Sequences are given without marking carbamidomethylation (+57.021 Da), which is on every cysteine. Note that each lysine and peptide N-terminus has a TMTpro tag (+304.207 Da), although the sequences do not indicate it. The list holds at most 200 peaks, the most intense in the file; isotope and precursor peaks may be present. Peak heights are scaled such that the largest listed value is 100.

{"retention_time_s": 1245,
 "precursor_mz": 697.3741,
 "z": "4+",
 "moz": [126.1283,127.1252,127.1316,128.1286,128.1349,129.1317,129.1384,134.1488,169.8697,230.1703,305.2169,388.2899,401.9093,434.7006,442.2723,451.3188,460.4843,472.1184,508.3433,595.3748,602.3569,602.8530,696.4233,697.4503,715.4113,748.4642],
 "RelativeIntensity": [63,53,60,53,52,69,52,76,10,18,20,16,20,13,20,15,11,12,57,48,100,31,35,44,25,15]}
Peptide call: HEAEKPETSENTETSGK
Est. probability: 90%
PTMs: only the fixed ones
Chemical formula: C99[13C]21H195N25[15N]6O43
Mass error: +4.3 ppm
Intensity explained: 82%
Bond coverage: 6 of 16
Ion assignments:
126.13	tag reporter
127.13	tag reporter
127.13	tag reporter
128.13	tag reporter
128.13	tag reporter
129.13	tag reporter
129.14	tag reporter
134.15	tag reporter
305.22	tag ion
401.91	b5³⁺
442.27	b1
451.32	y1
508.34	y2
595.37	y3
602.36	b5²⁺
602.85	b5²⁺ 13C
715.41	b7²⁺

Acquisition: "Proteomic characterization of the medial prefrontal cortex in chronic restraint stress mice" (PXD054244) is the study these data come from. The sample derives from Mus musculus. Recorded for this sample: material: medial prefrontal cortex. Enzyme: trypsin. Run on Orbitrap Fusion Lumos.